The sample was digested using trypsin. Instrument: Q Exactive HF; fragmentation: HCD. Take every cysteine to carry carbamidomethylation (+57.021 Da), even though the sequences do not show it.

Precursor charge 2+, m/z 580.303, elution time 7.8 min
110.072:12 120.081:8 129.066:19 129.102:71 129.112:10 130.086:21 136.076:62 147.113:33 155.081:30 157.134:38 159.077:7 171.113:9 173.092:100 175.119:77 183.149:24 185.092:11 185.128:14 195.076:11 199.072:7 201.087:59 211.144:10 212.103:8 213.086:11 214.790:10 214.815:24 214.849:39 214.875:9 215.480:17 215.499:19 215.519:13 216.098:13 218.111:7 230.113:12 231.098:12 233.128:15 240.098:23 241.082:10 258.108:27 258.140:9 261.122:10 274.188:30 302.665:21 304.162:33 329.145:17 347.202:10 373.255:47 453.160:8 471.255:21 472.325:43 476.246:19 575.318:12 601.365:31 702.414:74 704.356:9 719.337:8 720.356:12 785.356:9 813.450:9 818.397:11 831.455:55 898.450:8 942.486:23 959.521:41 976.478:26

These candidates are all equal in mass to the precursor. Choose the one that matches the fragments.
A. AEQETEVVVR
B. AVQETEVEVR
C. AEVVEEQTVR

A - AEQETEVVVR. Per candidate, the matched b and y ions number 10 for A, 3 for B and 5 for C.

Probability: 99%
Fragment matches: 129.112 = immonium R, 173.092 = a2, 175.119 = y1, 201.087 = b2, 213.086 = int. ET-18, 230.113 = int. EQ-28, 231.098 = int. ET, 240.098 = int. EQ-18, 258.108 = int. EQ, 274.188 = y2, 329.145 = b3, 373.255 = y3, 471.255 = y8-18^2+, 472.325 = y4, 601.365 = y5, 702.414 = y6, 813.450 = y7-18, 831.455 = y7, 942.486 = y8-17, 959.521 = y8